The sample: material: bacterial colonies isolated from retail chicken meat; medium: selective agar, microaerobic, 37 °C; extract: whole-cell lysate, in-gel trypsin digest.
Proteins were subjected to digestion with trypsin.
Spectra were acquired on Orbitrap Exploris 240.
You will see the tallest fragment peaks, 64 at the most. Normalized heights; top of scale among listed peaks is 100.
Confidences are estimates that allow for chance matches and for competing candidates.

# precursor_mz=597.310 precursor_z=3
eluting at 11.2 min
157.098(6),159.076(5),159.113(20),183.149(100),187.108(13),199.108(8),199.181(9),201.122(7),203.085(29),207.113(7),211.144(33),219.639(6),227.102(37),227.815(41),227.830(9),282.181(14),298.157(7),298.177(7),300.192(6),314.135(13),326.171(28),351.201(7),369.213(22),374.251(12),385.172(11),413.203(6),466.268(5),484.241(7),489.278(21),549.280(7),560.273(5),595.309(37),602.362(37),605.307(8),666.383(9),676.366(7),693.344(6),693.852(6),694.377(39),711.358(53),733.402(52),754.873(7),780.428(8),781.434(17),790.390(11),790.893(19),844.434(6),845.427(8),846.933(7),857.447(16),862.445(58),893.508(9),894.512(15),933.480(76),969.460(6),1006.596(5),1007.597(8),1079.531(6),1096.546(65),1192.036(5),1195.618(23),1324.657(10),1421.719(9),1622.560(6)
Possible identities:
1) PIASPEVYAEMIDRAK (0.99)
PTMs: none
Calculated mass: 1788.9080 Da
Explained intensity: 76%
Backbone bonds with an ion: 13 of 15
Order taken from the database: R14-K16
Fragment ions: 374.25 -> y3; 489.28 -> y4; 602.36 -> y5; 733.40 -> y6; 862.45 -> y7; 933.48 -> y8; 1096.55 -> y9; 1195.62 -> y10; 1324.66 -> y11; 1421.72 -> y12; 711.36 -> y12²⁺; 754.87 -> y13²⁺; 790.39 -> y14²⁺; 846.93 -> y15²⁺; 211.14 -> b2; 282.18 -> b3; 369.21 -> b4; 466.27 -> b5; 595.31 -> b6; 694.38 -> b7; 857.45 -> b8; 201.12 -> y2-NH3; 844.43 -> y7-H2O; 845.43 -> y7-NH3; 351.20 -> b4-H2O; 676.37 -> b7-H2O; 183.15 -> a2; 666.38 -> a7; 159.08 -> int AS; 199.11 -> int PE-CO; 227.10 -> int PE; 314.14 -> int SPE; 326.17 -> int PEV; 385.17 -> int ASPE; 413.20 -> int SPEV; 560.27 -> int PEVYA; 790.89 -> y14²⁺ iso1